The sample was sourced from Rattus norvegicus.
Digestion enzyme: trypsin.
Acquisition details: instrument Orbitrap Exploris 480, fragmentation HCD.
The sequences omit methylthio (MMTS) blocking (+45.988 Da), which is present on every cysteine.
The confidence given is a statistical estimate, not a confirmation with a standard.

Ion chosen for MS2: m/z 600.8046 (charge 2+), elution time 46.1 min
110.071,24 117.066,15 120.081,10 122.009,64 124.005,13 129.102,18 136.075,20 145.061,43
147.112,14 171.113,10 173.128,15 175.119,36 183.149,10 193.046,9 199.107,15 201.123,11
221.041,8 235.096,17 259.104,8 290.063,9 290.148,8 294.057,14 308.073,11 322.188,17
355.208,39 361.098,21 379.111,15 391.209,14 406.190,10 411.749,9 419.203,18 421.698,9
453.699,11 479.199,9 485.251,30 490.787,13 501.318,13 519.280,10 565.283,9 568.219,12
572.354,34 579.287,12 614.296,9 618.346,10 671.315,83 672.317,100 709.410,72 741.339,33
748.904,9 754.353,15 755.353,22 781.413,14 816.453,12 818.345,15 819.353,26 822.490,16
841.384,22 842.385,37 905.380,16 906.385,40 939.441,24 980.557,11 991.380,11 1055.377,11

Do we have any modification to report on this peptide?
No.

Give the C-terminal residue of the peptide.
It is arginine (R).

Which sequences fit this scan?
{"ACSAIHAVNLR": "near certain, 99%"}

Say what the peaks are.
H immonium 110.071, y1 175.119, a2 193.046, b2 221.041, b3-H2O 290.063, b3 308.073, int AIH 322.188, y6(2+) 355.208, b4-H2O 361.098, b4 379.111, y7(2+) 411.749, y9(2+) 490.787, y4 501.318, y10(2+) 565.283, y5 572.354, y6 709.410, y7 822.490, y9 980.557